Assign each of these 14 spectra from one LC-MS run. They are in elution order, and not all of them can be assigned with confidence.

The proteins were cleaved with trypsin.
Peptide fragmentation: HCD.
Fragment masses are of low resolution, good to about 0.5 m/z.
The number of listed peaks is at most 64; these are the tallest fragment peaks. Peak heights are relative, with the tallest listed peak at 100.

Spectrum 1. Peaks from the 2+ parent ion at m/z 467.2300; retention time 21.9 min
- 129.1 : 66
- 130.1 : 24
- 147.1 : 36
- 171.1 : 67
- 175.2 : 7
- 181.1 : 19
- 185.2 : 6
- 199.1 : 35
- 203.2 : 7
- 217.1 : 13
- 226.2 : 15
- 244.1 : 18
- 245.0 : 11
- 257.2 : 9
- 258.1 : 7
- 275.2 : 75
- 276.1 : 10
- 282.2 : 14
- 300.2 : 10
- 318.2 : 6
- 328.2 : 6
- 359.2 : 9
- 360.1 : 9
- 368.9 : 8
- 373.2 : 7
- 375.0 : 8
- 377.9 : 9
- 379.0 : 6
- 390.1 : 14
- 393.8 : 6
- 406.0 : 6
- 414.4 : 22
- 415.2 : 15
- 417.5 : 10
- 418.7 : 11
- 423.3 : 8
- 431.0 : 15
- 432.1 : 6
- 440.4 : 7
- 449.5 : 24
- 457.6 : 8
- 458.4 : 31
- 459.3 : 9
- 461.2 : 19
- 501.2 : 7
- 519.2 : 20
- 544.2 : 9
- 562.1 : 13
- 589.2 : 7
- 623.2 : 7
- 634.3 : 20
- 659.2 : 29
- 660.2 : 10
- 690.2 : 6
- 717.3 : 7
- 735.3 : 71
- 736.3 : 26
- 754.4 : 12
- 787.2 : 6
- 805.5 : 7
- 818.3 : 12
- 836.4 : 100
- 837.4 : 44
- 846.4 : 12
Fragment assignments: 147.1 is y1; 275.2 is y2; 390.1 is y3; 519.2 is y4; 634.3 is y5; 735.3 is y6; 836.4 is y7; 418.7 is y7^2+; 199.1 is b2; 300.2 is b3; 544.2 is b5; 659.2 is b6; 787.2 is b7; 129.1 is y1-18; 257.2 is y2-18; 373.2 is y3-17; 501.2 is y4-18; 717.3 is y6-18; 818.3 is y7-18; 181.1 is b2-18; 282.2 is b3-18; 171.1 is a2; 458.4 is parent-18^2+; 660.2 is b6 isotope; 736.3 is y6 isotope; 837.4 is y7 isotope
Assignment: PTTDEDKK (prob. 0.99)
Modifications: none; Chemical formula: C38H64N10O17; Calculated mass: 932.4451 Da; Error: +0.4 ppm; Order taken from the database: none

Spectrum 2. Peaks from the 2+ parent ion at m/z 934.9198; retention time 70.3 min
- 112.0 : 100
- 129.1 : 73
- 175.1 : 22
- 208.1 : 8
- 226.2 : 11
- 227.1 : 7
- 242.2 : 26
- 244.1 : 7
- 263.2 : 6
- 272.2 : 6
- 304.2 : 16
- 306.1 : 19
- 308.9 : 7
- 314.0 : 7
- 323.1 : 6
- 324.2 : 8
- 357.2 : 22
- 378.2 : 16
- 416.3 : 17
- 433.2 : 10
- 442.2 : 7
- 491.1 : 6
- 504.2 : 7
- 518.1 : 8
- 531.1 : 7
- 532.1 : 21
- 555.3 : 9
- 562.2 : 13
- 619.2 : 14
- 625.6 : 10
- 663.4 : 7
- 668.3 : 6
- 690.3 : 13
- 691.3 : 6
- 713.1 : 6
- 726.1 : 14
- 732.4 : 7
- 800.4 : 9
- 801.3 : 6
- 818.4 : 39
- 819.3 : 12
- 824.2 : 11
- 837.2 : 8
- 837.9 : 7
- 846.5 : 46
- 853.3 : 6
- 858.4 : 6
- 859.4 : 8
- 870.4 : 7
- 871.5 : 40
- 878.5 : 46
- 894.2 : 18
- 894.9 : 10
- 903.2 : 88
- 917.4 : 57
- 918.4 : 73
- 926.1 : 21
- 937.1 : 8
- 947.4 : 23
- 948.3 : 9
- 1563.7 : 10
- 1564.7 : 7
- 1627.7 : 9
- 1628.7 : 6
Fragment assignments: 175.1 is y1; 304.2 is y2; 433.2 is y3; 562.2 is y4; 690.3 is y5; 818.4 is y6; 947.4 is y7; 1627.7 is y12; 878.5 is y13^2+; 242.2 is b2; 357.2 is b3; 504.2 is b4; 619.2 is b5; 732.4 is b6; 800.4 is y6-18; 926.1 is parent-18^2+; 691.3 is y5 isotope; 819.3 is y6 isotope; 948.3 is y7 isotope; 1628.7 is y12 isotope
Assignment: IKDM[Oxidation]DLW[Trp->Kynurenin]EQQEEER (prob. 0.90)
Modifications: oxidation on M4 and oxidation to kynurenine on W7; Chemical formula: C77H121N21O31S; Calculated mass: 1867.8258 Da; Error: -0.4 ppm; Order taken from the database: none

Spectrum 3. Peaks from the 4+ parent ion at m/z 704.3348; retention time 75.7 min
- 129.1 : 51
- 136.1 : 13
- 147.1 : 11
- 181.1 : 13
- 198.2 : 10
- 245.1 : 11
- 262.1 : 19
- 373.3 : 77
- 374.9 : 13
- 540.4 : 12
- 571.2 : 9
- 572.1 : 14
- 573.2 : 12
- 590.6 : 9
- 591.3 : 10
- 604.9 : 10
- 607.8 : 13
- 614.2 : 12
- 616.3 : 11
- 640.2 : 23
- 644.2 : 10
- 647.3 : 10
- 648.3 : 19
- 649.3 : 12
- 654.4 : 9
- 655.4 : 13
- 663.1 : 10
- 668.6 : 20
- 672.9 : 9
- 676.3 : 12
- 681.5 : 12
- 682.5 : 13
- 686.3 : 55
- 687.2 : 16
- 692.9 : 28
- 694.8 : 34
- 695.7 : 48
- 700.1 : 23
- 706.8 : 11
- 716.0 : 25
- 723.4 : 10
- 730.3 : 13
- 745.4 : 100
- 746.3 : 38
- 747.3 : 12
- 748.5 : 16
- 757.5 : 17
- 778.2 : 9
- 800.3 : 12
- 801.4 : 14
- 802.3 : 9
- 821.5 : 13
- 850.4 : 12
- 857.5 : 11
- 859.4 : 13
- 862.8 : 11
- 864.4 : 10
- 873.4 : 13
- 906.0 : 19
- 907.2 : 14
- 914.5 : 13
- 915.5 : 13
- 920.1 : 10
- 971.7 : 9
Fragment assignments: 648.3 is y5; 745.4 is y6; 373.3 is y6^2+; 873.4 is y7; 692.9 is y12^2+; 757.5 is y13^2+; 821.5 is y14^2+; 695.7 is y18^3+; 730.3 is b6; 859.4 is b7; 716.0 is b12^2+; 864.4 is b15^2+; 971.7 is b17^2+; 129.1 is a1; 700.1 is parent-18^4+; 746.3 is y6 isotope
Assignment: RADEEEENEAKEPAETLKPPEGW[Trp->Kynurenin]R (prob. 0.80); else another sequence or form (prob. 0.20)

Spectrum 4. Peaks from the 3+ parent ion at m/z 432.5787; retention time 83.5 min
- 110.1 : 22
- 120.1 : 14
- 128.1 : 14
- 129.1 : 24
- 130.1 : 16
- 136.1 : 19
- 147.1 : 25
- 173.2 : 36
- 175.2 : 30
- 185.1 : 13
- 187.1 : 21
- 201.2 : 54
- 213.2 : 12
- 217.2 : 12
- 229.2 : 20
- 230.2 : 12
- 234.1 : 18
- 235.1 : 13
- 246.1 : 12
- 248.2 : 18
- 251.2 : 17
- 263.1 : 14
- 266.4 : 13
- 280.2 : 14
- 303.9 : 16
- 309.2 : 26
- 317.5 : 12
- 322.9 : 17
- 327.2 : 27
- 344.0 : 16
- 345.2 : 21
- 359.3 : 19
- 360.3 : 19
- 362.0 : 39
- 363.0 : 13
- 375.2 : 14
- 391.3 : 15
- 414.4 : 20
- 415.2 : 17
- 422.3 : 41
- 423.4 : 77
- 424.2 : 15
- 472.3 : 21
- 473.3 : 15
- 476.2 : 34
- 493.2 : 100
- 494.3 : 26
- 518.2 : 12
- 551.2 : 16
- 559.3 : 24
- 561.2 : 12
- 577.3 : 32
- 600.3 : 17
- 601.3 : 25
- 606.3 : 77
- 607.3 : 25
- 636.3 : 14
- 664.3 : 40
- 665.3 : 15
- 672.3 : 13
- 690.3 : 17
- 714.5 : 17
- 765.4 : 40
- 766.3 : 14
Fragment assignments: 175.2 is y1; 422.3 is y3; 493.2 is y4; 606.3 is y5; 303.9 is y5^2+; 360.3 is y6^2+; 251.2 is b2; 476.2 is b4; 577.3 is b5; 690.3 is b6; 559.3 is b5-18; 110.1 is imm(H); 494.3 is y4 isotope; 607.3 is y5 isotope
Assignment: IHPQTIIAGW[Trp->Kynurenin]R (prob. 0.85); else another sequence or form (prob. 0.15)
Modifications: oxidation to kynurenine on W10; Chemical formula: C59H94N18O15; Calculated mass: 1294.7146 Da; Error: -0.3 ppm; Order taken from the database: I1-H2, P3-Q4, G9-W10

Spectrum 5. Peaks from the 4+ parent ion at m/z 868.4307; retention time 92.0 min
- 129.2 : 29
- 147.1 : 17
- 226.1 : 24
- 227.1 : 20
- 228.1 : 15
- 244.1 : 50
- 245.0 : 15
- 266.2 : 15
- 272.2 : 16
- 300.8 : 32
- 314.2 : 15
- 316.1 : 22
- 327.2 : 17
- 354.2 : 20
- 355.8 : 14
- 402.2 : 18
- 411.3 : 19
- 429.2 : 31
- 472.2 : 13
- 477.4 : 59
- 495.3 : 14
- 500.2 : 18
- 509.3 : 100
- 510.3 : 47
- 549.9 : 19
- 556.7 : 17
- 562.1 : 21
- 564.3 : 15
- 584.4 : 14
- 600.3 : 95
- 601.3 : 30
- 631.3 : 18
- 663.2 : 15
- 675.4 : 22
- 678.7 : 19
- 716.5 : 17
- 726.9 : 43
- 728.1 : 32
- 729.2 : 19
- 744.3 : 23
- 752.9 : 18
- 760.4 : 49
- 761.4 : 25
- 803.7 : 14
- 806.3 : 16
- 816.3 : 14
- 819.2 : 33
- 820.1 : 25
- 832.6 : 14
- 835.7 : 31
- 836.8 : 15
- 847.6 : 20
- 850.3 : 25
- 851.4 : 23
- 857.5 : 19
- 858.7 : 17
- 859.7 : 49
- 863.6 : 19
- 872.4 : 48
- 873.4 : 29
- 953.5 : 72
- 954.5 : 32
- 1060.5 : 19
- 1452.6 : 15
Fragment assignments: 272.2 is y2; 600.3 is y6; 300.8 is y6^2+; 953.5 is y9; 477.4 is y9^2+; 1452.6 is y14; 726.9 is y14^2+; 847.6 is y16^2+; 316.1 is b3; 601.3 is y6 isotope; 954.5 is y9 isotope
Assignment: EDAAPTKPAPPAPPPPQNLQPESDAPQQPGSSPR picked at isotope +1 (prob. 0.90)
Modifications: none; Chemical formula: C150H233N43O52; Calculated mass: 3468.6910 Da; Order taken from the database: E1-A3, A4-N18, L19-Q20, P21-A25, P26-Q28, P29-S32, P33-R34

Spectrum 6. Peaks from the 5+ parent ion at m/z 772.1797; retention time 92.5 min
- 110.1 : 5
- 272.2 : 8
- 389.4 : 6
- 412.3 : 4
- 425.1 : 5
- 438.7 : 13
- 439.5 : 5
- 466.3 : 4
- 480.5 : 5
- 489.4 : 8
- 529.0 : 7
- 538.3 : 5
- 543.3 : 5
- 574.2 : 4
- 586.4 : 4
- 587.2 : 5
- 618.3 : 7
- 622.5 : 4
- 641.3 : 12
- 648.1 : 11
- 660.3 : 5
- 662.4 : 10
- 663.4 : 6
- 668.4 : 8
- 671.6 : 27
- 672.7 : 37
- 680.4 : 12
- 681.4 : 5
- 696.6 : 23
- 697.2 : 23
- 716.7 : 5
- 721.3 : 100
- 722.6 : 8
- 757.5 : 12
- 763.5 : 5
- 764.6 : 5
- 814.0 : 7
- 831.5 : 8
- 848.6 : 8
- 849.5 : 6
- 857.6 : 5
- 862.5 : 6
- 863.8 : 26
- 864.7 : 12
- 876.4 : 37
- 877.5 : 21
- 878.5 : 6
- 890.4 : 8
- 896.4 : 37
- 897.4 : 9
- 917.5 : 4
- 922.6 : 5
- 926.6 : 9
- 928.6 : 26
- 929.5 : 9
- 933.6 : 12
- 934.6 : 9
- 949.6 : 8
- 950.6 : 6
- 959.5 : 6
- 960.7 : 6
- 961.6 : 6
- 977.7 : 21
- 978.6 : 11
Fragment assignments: none made
Assignment: none found

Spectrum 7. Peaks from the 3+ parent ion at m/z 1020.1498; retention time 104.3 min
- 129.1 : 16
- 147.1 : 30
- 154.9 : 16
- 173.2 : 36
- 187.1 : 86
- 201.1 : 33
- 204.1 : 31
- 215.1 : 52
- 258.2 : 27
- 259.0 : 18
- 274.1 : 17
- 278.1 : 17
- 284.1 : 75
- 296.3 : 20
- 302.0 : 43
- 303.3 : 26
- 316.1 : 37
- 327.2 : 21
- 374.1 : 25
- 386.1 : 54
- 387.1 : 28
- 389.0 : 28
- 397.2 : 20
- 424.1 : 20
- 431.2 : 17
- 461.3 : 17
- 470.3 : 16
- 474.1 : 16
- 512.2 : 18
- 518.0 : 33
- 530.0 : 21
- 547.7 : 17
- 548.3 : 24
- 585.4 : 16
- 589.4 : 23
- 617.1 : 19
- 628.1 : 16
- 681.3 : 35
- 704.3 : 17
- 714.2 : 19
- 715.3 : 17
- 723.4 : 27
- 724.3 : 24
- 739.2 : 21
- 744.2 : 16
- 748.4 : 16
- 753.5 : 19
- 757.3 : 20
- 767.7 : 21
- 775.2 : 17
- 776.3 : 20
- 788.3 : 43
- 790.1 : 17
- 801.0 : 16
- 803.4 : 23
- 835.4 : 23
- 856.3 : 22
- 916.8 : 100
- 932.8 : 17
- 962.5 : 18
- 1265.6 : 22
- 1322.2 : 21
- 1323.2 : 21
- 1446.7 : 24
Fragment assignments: 147.1 is y1; 204.1 is y2; 374.1 is y4; 461.3 is y5; 548.3 is y6; 748.4 is y8; 835.4 is y9; 1446.7 is y16; 788.3 is y17^2+; 916.8 is y19^2+; 776.3 is y25^3+; 1322.2 is y28^2+; 215.1 is b2; 302.0 is b3; 803.4 is b8; 129.1 is y1-18; 284.1 is b3-18; 397.2 is b4-18; 512.2 is b5-18; 714.2 is b7-18; 856.3 is b9-18; 187.1 is a2; 274.1 is a3
Assignment: DVSLDSDAAGPPTPC[Carbamidomethyl]KPSSPGADSSLSSAVGK picked at isotope +1 (prob. 0.99)
Modifications: carbamidomethylation on C15; Chemical formula: C126H205N35O51S; Calculated mass: 3056.4244 Da; Order taken from the database: D1-V2, D5-D7, A9-T13, P14-C15, P17-D23, S25-L26, A29-V30

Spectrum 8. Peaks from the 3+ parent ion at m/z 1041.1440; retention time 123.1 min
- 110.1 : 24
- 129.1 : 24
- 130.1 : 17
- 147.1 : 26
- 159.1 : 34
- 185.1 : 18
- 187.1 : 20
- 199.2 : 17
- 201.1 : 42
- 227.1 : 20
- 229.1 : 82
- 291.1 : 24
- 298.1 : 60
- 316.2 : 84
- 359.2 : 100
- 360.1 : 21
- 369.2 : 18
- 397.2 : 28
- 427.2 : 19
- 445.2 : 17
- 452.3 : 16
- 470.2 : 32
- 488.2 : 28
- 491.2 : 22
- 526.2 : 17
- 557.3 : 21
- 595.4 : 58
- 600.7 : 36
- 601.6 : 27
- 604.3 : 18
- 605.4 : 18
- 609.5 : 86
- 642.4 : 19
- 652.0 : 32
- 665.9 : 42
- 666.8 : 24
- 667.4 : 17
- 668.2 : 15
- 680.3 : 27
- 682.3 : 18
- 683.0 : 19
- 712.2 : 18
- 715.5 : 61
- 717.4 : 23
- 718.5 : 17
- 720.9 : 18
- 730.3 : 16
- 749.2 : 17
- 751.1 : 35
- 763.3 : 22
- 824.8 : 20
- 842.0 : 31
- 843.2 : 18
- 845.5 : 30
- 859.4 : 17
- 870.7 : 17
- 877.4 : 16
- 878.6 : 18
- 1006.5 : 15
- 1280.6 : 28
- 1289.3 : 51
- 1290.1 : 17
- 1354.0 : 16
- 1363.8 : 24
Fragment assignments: 147.1 is y1; 359.2 is y3; 488.2 is y4; 730.3 is y6; 877.4 is y7; 1006.5 is y8; 717.4 is y18^3+; 1289.3 is y22^2+; 1354.0 is y23^2+; 229.1 is b2; 316.2 is b3; 129.1 is y1-18; 470.2 is y4-18; 298.1 is b3-18; 397.2 is b4-18; 526.2 is b5-18; 870.7 is b16-18^2+; 201.1 is a2; 360.1 is y3 isotope
Assignment: VESVEPSENEASKELEPEMEFEIEPDK picked at isotope +1 (prob. 0.90)
Modifications: none; Chemical formula: C133H206N30O54S; Calculated mass: 3119.4016 Da; Order taken from the database: V1-E2, P6-N9, E10-M19, E22-I23, P25-D26

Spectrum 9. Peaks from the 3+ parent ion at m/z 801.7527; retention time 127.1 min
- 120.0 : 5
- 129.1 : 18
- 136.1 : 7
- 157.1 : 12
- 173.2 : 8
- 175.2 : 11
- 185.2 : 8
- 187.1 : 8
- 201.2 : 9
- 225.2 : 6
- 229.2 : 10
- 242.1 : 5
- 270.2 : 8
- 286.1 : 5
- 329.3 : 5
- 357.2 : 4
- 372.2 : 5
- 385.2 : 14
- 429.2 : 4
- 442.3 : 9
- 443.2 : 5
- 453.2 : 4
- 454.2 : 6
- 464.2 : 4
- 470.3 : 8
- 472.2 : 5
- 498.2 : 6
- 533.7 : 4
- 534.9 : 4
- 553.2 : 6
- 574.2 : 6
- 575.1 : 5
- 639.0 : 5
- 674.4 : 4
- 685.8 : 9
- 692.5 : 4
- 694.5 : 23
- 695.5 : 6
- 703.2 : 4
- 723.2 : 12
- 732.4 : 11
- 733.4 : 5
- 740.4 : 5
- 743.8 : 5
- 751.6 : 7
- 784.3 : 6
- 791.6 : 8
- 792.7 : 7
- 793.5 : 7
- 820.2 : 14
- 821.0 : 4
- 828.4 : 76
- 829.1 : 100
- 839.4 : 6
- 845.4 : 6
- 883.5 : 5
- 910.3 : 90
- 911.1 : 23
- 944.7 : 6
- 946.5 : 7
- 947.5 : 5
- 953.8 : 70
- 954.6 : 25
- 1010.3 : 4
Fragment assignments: 175.2 is y1; 553.2 is y4; 674.4 is y11^2+; 723.2 is y12^2+; 751.6 is y13^2+; 828.4 is y15^2+; 910.3 is y16^2+; 953.8 is y17^2+; 1010.3 is y18^2+; 157.1 is b2; 270.2 is b3; 385.2 is b4; 498.2 is b5; 129.1 is a2; 242.1 is a3; 136.1 is imm(Y)
Assignment: GVLDLSYGPGPSLRPQNVTSW[Trp->Kynurenin]R (prob. 0.85); else another sequence or form (prob. 0.15)
Modifications: oxidation to kynurenine on W21; Chemical formula: C106H167N31O33; Calculated mass: 2402.2343 Da; Error: +0.8 ppm; Order taken from the database: G1-V2, G8-P9, S12-V18, T19-W21

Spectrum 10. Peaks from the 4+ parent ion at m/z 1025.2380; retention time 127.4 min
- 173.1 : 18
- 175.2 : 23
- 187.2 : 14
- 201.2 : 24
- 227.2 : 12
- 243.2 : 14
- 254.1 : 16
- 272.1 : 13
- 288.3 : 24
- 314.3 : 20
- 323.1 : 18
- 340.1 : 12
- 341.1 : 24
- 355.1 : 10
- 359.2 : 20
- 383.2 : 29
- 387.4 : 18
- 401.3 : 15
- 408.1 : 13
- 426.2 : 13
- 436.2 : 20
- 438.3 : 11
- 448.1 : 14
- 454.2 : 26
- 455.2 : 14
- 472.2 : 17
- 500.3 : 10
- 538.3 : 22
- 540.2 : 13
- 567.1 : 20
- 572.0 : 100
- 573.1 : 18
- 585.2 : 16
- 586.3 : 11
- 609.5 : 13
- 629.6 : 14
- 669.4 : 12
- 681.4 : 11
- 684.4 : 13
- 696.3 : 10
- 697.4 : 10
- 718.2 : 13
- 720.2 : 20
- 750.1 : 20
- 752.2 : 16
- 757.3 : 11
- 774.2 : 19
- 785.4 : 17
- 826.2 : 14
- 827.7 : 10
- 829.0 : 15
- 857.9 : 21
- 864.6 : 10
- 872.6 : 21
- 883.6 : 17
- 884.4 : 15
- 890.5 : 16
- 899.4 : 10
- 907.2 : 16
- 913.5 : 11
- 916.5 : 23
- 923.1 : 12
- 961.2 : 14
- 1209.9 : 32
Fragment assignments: 175.2 is y1; 288.3 is y2; 401.3 is y3; 538.3 is y4; 609.5 is y5; 916.5 is y7; 572.0 is y9^2+; 750.1 is y12^2+; 829.0 is y14^2+; 201.2 is b2; 272.1 is b3; 359.2 is b4; 472.2 is b5; 785.4 is b8; 899.4 is y7-17; 254.1 is b3-18; 341.1 is b4-18; 454.2 is b5-18; 173.1 is a2
Assignment: EAASLLEAGEERPGEQSQGTQSQGSALQDPEC[Carbamidomethyl]FAHLLR picked at isotope +1 (prob. 0.90)
Modifications: carbamidomethylation on C32; Chemical formula: C170H270N52O64S; Calculated mass: 4095.9192 Da; Order taken from the database: E1-A2, L6-A8, G9-G24, S25-A26, L27-D29, P30-E31, C32-F33

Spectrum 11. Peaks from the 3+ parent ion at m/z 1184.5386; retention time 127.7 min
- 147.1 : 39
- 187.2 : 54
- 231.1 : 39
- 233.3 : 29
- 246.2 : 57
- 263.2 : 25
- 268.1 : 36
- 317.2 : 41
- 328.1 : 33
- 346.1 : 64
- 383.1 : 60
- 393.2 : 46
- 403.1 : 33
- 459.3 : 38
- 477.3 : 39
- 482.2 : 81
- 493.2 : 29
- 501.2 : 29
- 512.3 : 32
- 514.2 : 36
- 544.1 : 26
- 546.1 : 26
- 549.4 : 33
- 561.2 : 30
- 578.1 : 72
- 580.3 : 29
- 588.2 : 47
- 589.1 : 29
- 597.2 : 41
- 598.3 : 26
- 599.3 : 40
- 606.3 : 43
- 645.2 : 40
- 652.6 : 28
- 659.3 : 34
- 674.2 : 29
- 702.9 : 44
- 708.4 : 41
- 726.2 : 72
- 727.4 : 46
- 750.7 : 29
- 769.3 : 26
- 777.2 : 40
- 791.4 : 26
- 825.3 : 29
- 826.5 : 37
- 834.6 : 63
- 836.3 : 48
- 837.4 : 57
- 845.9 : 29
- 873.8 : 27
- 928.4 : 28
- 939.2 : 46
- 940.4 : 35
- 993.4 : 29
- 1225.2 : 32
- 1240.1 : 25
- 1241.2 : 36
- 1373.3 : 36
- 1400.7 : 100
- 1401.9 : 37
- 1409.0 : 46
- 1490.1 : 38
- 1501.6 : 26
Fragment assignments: 246.2 is y2; 383.1 is y3; 482.2 is y4; 597.2 is y5; 726.2 is y6; 825.3 is y7; 939.2 is y8; 750.7 is y15^2+; 459.3 is b4; 606.3 is b5; 580.3 is y5-17; 993.4 is y9-17; 1240.1 is y24-18^2+; 588.2 is b5-18; 187.2 is a2
Assignment: ITEDFIATYQANYGFSNDGASSSTANVEDVHAR picked at isotope +1 (prob. 0.85); else another sequence or form (prob. 0.15)
Modifications: none; Chemical formula: C152H224N42O57; Calculated mass: 3549.5920 Da; Order taken from the database: I1-D4, I6-D18, G19-A25, A32-R33

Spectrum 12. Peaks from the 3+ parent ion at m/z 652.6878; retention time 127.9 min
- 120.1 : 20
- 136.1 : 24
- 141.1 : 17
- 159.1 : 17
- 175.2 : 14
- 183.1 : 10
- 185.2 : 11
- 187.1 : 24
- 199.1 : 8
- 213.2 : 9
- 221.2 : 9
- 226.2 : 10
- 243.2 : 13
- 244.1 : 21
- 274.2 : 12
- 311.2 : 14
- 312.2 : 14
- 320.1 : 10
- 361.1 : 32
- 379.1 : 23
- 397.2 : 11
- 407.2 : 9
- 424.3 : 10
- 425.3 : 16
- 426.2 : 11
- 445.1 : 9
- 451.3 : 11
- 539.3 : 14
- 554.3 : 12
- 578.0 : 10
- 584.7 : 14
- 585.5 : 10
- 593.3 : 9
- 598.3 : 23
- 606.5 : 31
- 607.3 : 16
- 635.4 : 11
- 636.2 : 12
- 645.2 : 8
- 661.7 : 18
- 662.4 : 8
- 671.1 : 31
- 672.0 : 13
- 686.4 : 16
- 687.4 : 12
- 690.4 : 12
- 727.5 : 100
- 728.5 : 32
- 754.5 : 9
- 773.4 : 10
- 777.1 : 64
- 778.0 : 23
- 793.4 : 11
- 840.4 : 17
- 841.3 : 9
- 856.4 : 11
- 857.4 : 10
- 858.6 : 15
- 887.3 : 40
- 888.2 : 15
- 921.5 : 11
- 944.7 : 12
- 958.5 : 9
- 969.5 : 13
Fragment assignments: 244.1 is y2; 636.2 is y11^2+; 243.2 is b3; 606.5 is b12^2+; 727.5 is b14^2+; 856.4 is b16^2+; 226.2 is y2-18 or b3-17
Assignment: GGQEKQGEVIVSIEEKPK picked at isotope +1 (prob. 0.90)
Modifications: none; Chemical formula: C84H143N23O30; Calculated mass: 1954.0371 Da; Order taken from the database: G1-Q3, E4-G7, E8-S12, I13-E14, E15-K16, P17-K18

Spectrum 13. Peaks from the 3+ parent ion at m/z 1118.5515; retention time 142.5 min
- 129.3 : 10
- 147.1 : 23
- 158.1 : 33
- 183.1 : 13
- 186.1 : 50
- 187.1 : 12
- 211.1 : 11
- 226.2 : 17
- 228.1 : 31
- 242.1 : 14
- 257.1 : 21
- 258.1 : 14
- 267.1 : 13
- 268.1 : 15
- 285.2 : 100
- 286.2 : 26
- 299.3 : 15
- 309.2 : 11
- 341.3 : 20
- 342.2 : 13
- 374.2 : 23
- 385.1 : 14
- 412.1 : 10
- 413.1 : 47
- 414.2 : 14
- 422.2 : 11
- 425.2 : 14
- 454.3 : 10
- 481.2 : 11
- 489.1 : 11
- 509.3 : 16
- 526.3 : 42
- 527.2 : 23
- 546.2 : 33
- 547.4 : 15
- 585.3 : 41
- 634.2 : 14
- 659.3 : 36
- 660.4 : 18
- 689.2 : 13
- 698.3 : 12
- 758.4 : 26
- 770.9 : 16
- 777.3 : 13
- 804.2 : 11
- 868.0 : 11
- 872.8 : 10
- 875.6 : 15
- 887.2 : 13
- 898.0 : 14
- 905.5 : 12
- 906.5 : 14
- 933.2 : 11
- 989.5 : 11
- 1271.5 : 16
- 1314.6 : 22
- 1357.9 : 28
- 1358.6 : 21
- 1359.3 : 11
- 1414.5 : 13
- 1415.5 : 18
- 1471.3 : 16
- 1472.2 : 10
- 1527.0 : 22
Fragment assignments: 147.1 is y1; 374.2 is y3; 489.1 is y4; 546.2 is y5; 659.3 is y6; 758.4 is y7; 905.5 is y8; 1357.9 is y25^2+; 1414.5 is y26^2+; 186.1 is b2; 285.2 is b3; 413.1 is b4; 526.3 is b5; 989.5 is y9-17; 267.1 is b3-18; 268.1 is b3-17; 509.3 is b5-17; 158.1 is a2; 257.1 is a3 or y2-18; 414.2 is b4 isotope; 547.4 is y5 isotope; 660.4 is y6 isotope
Assignment: NAVQIISSALDTDNESTKDTENTFVLGDVQK picked at isotope +1 (prob. 0.40); else NAVQIISSALDTDN[Deamidated]ESTKDTENTFVLGDVQK (prob. 0.20); else NAVQIISSALDTDNESTKDTEN[Deamidated]TFVLGDVQK (prob. 0.20); else another sequence or form (prob. 0.20)

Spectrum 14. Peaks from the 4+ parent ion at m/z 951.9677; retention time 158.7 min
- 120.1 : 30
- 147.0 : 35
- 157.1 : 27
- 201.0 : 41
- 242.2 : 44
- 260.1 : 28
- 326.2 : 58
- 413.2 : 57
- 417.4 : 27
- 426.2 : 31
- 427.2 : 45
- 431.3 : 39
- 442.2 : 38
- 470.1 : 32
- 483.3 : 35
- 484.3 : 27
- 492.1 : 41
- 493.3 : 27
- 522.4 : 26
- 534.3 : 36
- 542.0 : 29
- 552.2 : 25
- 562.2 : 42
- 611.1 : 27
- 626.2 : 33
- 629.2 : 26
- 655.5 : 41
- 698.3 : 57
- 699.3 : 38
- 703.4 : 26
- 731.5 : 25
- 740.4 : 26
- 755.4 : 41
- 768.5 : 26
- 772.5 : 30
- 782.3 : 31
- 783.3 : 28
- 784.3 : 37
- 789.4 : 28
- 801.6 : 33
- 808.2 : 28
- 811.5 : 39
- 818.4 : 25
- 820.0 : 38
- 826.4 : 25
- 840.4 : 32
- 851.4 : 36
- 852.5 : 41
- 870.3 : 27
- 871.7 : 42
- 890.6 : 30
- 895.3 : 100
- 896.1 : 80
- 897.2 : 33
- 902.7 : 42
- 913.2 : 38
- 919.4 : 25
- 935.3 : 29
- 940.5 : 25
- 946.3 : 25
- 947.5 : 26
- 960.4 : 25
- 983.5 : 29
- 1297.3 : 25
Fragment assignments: 698.3 is y7; 811.5 is y8; 940.5 is y9; 703.4 is y13^2+; 789.4 is y15^2+; 960.4 is y18^2+; 808.2 is y23^3+; 242.2 is b2; 470.1 is b4; 983.5 is b9; 157.1 is y1-18; 947.5 is parent-18^4+
Assignment: LQDISELLATGAGLSESEAEPDGDHNITELPQAVAGR picked at isotope +1 (prob. 0.25); else LQDISELLATGAGLSESEAEPDGDHN[Deamidated]ITELPQAVAGR (prob. 0.20); else another sequence or form (prob. 0.55)